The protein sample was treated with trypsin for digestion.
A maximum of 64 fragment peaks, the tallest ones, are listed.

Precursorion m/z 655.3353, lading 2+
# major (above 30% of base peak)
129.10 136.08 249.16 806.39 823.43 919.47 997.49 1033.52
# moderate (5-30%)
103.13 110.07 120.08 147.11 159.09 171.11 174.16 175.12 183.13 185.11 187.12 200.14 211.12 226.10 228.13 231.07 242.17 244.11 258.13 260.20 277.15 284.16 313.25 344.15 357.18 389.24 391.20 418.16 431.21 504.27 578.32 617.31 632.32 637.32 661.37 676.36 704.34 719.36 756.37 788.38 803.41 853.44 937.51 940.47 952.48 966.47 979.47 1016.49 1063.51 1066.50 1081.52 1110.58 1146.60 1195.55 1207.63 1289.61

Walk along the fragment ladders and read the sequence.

A neutral mass of 1308.656 Da follows from the precursor at m/z 655.3353 with charge 2+.

y ions in order from the C-terminus, measured from water plus a proton (19.018):
y1 147.11: +128.09 = K
y3 389.24: +242.13 = tentatively E + L/I, or K + N, order unknown
y4 504.27: +115.03 = D
y5 632.32: +128.05 = Q
y6 719.36: +87.04 = S
y8 919.47: +200.11 = tentatively L/I + S, or T + V, order unknown
y9 1033.52: +114.05 = N
y10 1146.60: +113.08 = L/I
Remainder from the last y ion to MH+: 163.06 = Y

Reading from the N-terminal end, the b series starts at a proton (1.007):
b 391.20: +390.19 = residues left unassigned
b 806.39: +415.19 = residues left unassigned

That gives YLN[200.11]SQD[242.13]K; these steps do not settle the rest. Mass does not tell L from I, so L stands for either.

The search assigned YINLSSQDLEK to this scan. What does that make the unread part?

200.11: LS, 200.116 by calculation
242.13: LE, 242.127 by calculation
Calculated mass 1308.656 Da; observed 1308.656 Da.

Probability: 0.95
Fragment annotation: 147.11: y1, 389.24: y3, 504.27: y4, 632.32: y5, 719.36: y6, 919.47: y8, 1033.52: y9, 1146.60: y10, 391.20: b3, 806.39: b7, 129.10: y1-H2O, 788.38: b7-H2O, 1016.49: b9-H2O, 249.16: a2, 228.13: int(IN), 357.18: int(QDL), 418.16: int(SSQD), 136.08: imm(Y)